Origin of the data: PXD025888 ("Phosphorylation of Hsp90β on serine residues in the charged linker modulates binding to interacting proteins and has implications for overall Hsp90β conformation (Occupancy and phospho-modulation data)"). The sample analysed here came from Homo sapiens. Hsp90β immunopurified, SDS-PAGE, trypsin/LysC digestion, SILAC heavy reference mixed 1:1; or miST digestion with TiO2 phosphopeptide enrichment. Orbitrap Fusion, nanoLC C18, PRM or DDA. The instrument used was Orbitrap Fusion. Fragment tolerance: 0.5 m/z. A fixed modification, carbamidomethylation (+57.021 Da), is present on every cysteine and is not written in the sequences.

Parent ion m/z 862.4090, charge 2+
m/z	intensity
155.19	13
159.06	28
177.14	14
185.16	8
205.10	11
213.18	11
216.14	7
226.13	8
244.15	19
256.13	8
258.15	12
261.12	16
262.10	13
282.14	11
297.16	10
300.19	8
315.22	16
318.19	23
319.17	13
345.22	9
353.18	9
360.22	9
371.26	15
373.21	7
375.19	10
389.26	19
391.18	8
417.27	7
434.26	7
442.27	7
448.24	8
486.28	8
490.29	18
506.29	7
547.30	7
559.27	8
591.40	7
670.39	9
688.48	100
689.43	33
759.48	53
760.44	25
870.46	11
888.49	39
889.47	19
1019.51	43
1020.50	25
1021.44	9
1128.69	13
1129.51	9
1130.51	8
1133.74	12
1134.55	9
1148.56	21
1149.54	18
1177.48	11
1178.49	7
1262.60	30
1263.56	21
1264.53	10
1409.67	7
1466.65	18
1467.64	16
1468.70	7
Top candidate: SAVGFNEMEAPTTAYK[Label:13C(6)15N(2)]
P(correct): 0.99
Formula: C69[13C]6H114N16[15N]2O26S; Precursor mass error: +1.2 ppm; Bonds covered: 14 of 15; Stretches of unproven order: S1-A2
Peak annotations: y1 = 155.19 | b2 = 159.06 | b3 = 258.15 | b4-H2O = 297.16 | y2-H2O = 300.19 | b4 = 315.22 | y2 = 318.19 | y3-H2O = 371.26 | y3 = 389.26 | a5 = 434.26 | y4 = 490.29 | b6-NH3 = 559.27 | y5 = 591.40 | y6-H2O = 670.39 | y6 = 688.48 | y6+i = 689.43 | y7 = 759.48 | y7+i = 760.44 | y8-H2O = 870.46 | y8 = 888.49 | y8+i = 889.47 | y9 = 1019.51 | y9+i = 1020.50 | y10 = 1148.56 | y10+i = 1149.54 | y11 = 1262.60 | y11+i = 1263.56 | y12 = 1409.67 | y13 = 1466.65 | y13+i = 1467.64